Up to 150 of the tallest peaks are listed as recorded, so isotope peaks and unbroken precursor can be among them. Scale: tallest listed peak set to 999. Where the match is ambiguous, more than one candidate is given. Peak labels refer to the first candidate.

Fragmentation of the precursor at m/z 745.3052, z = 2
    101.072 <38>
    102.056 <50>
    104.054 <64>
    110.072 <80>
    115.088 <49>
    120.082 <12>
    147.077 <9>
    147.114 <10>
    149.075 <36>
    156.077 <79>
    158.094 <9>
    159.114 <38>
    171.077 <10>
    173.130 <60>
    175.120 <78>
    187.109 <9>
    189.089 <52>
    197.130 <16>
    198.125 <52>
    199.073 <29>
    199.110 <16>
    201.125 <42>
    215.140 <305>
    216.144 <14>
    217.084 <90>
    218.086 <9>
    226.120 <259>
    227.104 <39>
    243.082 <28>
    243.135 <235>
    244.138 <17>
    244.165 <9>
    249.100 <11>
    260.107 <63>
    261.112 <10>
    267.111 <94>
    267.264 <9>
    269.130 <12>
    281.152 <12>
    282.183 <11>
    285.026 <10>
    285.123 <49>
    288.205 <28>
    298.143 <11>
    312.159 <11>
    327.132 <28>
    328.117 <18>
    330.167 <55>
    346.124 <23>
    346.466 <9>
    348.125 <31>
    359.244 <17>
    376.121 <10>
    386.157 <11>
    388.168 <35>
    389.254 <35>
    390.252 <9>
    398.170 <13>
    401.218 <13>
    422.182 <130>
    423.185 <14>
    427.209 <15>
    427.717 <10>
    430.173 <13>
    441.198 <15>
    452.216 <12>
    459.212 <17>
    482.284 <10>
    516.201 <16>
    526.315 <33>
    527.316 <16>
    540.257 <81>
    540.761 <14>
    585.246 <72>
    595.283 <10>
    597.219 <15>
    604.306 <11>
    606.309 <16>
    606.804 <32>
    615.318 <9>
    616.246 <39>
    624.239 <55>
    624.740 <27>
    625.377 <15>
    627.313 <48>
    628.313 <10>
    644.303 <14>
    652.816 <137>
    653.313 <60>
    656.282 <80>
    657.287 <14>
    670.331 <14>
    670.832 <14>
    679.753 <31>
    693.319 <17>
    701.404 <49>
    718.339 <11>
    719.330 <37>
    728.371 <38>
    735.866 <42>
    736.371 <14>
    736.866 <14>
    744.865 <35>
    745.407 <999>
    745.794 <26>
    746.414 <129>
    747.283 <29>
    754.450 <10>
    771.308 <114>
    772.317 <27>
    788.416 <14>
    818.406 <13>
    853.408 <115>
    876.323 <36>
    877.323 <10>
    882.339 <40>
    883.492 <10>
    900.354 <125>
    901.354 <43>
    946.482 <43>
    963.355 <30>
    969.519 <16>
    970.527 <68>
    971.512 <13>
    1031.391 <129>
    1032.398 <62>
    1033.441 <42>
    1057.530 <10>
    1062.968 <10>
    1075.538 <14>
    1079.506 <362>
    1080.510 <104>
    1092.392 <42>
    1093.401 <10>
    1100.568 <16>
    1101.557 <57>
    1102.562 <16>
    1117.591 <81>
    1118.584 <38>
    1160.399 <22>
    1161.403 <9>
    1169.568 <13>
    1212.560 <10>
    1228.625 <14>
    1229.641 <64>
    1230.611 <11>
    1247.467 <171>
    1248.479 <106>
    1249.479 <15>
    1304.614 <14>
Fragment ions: y1 156.077; y2 285.123; y3 422.182; y4 585.246; y5 656.282; y6 771.308; y6++ 386.157; y7 900.354; y8 1031.391; y8++ 516.201; y10 1247.467; y10++ 624.239; b2 243.135; b3 330.167; b4 459.212; y2-H2O 267.111; y7-H2O 882.339; y11-H2O++ 679.753; b3-H2O 312.159; b4-H2O 441.198; a2 215.140; int(ESE-H2O) 328.117; int(ESE) 346.124; int(SEM) 348.125; int(MED) 376.121; int(YHE) 430.173; imm E 102.056; imm M 104.054; imm H 110.072; a2 isotope 216.144; b2 isotope 244.138; y3 isotope 423.185; y10++ isotope 624.740; y5 isotope 657.287; y6 isotope 772.317; y7 isotope 901.354; y8 isotope 1032.398; y10 isotope 1248.479; y10 2nd isotope 1249.479
Assignment: LESEMEDAYHEH, 99%
Molecular formula: C62H88N16O25S; Calculated mass: 1488.5827 Da; Precursor error: +8.8 ppm; Explained intensity: 34%; From protein: Splicing factor, proline- and glutamine-rich (SFPQ, P23246); Organism: Homo sapiens

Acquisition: Biological source: Homo sapiens. The technique used to fragment the peptides was HCD.